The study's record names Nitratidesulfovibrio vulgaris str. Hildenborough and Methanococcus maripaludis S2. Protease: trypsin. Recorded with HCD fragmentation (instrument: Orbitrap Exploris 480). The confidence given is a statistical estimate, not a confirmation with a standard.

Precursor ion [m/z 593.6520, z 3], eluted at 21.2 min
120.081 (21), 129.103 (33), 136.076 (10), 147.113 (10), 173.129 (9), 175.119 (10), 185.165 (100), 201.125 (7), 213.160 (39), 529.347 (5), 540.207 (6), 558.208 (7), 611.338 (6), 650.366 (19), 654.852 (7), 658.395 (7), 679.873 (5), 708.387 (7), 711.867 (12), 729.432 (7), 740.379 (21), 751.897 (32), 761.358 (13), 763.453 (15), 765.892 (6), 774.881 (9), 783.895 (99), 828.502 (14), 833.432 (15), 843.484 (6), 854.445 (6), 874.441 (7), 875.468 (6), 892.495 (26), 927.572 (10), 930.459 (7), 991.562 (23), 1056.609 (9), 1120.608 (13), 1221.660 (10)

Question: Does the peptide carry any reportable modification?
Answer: Yes, this peptide carries oxidation on M14.

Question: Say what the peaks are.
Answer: 175.119 -> y1 +R, 650.366 -> y5, 763.453 -> y6 +L, 892.495 -> y7 +E, 991.562 -> y8 +V, 1120.608 -> y9 +E, 1221.660 -> y10 +T, 611.338 -> y10 2+, 654.852 -> y11 2+ +S, 711.867 -> y13 2+ +GG, 740.379 -> y14 2+ +G, 783.895 -> y15 2+ +S, 833.432 -> y16 2+ +V, 213.160 -> b2 +IV, 828.502 -> y7-CH4SO, 875.468 -> y7-NH3, 1056.609 -> y9-CH4SO, 679.873 -> y13-CH4SO 2+, 751.897 -> y15-CH4SO 2+, 185.165 -> a2, 173.129 -> int. LS-CO, 201.125 -> int. LS

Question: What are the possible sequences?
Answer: {"IVSGGGSTEVELSM[+15.9949]KLR": "99%"}